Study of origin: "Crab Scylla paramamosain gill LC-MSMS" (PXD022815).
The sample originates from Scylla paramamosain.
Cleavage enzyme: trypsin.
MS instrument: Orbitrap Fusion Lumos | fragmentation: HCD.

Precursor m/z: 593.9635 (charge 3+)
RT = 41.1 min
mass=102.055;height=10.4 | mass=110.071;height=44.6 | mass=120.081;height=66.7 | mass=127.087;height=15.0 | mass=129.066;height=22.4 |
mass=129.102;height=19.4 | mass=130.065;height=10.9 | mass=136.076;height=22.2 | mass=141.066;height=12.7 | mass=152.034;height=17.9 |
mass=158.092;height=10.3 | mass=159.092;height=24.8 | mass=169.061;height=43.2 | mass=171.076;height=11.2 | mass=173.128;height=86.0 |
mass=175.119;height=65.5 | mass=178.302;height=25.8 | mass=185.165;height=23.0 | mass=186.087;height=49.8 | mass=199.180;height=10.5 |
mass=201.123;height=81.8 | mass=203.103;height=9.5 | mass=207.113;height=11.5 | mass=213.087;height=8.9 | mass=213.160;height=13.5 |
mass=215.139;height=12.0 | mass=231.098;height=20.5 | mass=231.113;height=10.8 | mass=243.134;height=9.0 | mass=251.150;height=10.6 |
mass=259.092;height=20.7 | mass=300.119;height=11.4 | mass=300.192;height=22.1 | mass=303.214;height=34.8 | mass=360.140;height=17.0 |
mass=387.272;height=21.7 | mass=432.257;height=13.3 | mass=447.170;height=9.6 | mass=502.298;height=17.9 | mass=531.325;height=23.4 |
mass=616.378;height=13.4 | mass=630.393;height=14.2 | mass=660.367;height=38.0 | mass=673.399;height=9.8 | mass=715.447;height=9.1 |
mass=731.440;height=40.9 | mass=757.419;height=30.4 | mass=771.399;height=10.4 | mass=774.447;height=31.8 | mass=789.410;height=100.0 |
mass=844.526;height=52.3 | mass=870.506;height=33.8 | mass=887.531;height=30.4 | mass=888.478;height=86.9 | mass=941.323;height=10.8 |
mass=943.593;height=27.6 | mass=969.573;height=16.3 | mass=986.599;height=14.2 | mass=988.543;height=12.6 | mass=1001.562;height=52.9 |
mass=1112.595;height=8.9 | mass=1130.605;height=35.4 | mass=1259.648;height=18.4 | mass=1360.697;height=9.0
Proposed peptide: GQFSTEELVEEVEKR
How sure: almost certain, 99%
Could also be: none close
Mods: none
Molecular formula: C76H122N20O29
Calculated monoisotopic mass: 1778.8687 Da
Intensity explained: 42%
Backbone bonds with an ion: 12 of 14
Protein: Clathrin heavy chain (O3P69_010725, A0AAW0TFG8)
Protein positions: 844-858
Protein's organism: Scylla paramamosain
Observed mass: 1778.869 Da
Order taken from the database: G1-Q2, F3-S4
Fragment annotation:
102.055 → imm(E)
120.081 → imm(F)
158.092 → a2
169.061 → b2-NH3
175.119 → y1
186.087 → b2
303.214 → y2
360.140 → internal TEE
432.257 → y3
447.170 → internal STEE
531.325 → y4
660.367 → y5
771.399 → y6-H2O
789.410 → y6
888.478 → y7
1001.562 → y8
1112.595 → y9-H2O
1130.605 → y9
1259.648 → y10
1360.697 → y11